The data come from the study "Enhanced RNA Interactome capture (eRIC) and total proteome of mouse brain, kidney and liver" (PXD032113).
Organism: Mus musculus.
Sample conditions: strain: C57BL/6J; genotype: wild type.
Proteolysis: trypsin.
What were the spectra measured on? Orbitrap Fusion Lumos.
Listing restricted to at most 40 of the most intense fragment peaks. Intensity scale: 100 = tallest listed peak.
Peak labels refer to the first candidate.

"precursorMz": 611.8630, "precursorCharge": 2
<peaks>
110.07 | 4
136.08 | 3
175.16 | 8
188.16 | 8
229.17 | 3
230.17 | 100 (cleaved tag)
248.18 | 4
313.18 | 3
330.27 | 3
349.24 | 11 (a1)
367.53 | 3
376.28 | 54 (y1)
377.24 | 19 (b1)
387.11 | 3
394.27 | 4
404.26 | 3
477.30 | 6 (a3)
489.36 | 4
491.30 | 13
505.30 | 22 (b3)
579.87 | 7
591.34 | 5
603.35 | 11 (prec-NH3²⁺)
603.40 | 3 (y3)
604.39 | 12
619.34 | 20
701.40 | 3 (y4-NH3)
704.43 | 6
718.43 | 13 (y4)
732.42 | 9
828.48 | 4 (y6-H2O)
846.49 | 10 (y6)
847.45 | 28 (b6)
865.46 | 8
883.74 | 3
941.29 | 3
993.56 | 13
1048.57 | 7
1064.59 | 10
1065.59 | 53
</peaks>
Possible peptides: {"[TMT6plex]-FGADINK[TMT6plex]": "70%", "something unlisted": "30%"}
Precursor neutral mass: 1221.711 Da